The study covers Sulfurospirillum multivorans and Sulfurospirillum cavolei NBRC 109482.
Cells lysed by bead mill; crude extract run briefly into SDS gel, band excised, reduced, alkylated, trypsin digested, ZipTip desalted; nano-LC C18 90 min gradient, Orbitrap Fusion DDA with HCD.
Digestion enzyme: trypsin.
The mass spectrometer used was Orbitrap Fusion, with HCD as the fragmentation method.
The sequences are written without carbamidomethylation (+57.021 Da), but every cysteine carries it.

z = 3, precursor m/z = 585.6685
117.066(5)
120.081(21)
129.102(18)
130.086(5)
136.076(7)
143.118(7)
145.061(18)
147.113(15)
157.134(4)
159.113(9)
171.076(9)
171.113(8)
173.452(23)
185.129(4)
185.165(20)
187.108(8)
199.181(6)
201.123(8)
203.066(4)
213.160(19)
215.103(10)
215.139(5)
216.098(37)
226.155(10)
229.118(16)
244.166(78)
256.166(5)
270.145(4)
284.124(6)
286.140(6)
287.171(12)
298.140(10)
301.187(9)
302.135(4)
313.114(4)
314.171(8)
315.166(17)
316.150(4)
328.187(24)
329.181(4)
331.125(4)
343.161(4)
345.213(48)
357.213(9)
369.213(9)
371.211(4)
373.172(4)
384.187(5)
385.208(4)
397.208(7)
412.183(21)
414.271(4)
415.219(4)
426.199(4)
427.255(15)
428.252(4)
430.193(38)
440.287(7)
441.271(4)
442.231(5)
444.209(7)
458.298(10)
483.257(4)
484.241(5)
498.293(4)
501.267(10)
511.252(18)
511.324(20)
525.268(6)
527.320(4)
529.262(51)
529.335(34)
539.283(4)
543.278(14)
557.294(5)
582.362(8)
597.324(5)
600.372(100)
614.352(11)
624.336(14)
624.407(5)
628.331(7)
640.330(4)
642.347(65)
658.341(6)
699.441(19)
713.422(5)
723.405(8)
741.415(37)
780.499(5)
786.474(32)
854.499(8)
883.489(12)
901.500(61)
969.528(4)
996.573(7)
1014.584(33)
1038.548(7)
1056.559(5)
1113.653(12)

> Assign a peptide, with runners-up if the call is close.
1) SGAVDVIVIDSVAALTPK [0.99]

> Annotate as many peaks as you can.
117.07 (a2) | 129.10 (y1-H2O) | 130.09 (y1-NH3) | 143.12 (internal AV-CO) | 145.06 (b2) | 147.11 (y1) | 157.13 (internal AL-CO) | 159.11 (internal SV-CO) | 171.11 (internal AV) | 185.13 (internal AL) | 185.17 (internal VI-CO) | 187.11 (internal SV) | 201.12 (internal ID-CO) | 203.07 (internal DS) | 213.16 (internal VI) | 215.10 (internal VD) | 215.14 (internal LT) | 216.10 (b3) | 226.16 (y2-H2O) | 229.12 (internal ID) | 244.17 (y2) | 256.17 (y5-H2O 2+) | 284.12 (internal DSV-H2O) | 286.14 (internal AVD) | 287.17 (a4) | 298.14 (internal IDS-H2O) | 302.14 (internal DSV) | 314.17 (internal VDV) | 315.17 (b4) | 316.15 (internal IDS) | 328.19 (y3-NH3) | 329.18 (internal SVAA) | 343.16 (internal GAVD) | 345.21 (y3) | 357.21 (internal AALT) | 373.17 (internal DSVA) | 385.21 (internal AVDV) | 412.18 (b5-H2O) | 415.22 (internal VIDS) | 427.26 (internal VDVI) | 430.19 (b5) | 440.29 (y4-H2O) | 441.27 (y4-NH3) | 458.30 (y4) | 501.27 (a6) | 511.25 (b6-H2O) | 511.32 (y5-H2O) | 529.26 (b6) | 529.34 (y5) | 582.36 (y6-H2O) | 600.37 (y6) | 614.35 (a7) | 624.34 (b7-H2O) | 642.35 (b7) | 699.44 (y7) | 713.42 (a8) | 723.41 (b8-H2O) | 741.42 (b8) | 786.47 (y8) | 854.50 (b9) | 883.49 (y9-H2O) | 901.50 (y9) | 969.53 (b10) | 996.57 (y10-H2O) | 1014.58 (y10) | 1038.55 (b11-H2O) | 1056.56 (b11) | 1113.65 (y11)

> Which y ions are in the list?
y1, y2, y3, y4, y5, y6, y7, y8, y9, y10 and y11.

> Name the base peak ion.
The annotation at m/z 600.372 is y6, which stands for the last 6 residues (AALTPK), charge 1+.

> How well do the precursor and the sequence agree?
With a calculated m/z of 585.6681, the error comes to +0.6 ppm.

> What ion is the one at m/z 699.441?
The ion at m/z 699.441 is y7, corresponding to the last 7 residues (VAALTPK), charge 1+.